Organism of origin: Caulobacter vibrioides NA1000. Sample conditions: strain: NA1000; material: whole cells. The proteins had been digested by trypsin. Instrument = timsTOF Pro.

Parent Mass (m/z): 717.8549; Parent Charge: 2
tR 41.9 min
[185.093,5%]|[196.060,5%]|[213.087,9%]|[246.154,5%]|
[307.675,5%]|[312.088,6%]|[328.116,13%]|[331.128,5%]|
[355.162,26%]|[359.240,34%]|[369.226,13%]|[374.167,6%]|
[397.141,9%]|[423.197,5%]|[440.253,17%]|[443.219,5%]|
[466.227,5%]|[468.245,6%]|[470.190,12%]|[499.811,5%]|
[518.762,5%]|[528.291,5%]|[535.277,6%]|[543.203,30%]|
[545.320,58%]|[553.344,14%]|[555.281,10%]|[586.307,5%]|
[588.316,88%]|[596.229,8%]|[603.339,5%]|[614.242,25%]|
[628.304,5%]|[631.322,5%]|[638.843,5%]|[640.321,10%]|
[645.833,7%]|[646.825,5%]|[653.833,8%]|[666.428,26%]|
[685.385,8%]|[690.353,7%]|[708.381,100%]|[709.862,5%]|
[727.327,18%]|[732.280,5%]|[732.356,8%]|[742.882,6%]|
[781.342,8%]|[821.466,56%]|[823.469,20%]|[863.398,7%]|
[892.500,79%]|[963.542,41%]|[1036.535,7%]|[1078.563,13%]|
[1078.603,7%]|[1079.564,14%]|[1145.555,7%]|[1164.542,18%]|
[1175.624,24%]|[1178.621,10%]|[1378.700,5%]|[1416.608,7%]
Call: GSDPDAALYWLAR
Chance of being right: 99%
PTMs: none
Formula: C65H95N17O20
Mass error: +0.9 ppm
Share of listed intensity explained: 66%
Backbone bonds with an ion: 10 of 12
Protein: Replication-associated recombination protein A (CCNA_01342, A0A0H3C719)
Location: 260-272
Taxon: Caulobacter vibrioides
Order taken from the database: G1-S2, A12-R13
What each peak is: 185.093 internal DP-CO | 213.087 internal DP | 246.154 y2 | 328.116 internal DPD | 355.162 internal PDAA | 359.240 y3 | 468.245 internal PDAAL | 528.291 y4-NH3 | 543.203 b6 | 545.320 y4 | 588.316 y10²⁺ | 596.229 b7-H2O | 614.242 b7 | 645.833 y11²⁺ | 708.381 y5 | 727.327 b8 | 821.466 y6 | 892.500 y7 | 963.542 y8 | 1078.563 y9 | 1079.564 y9 isotope | 1175.624 y10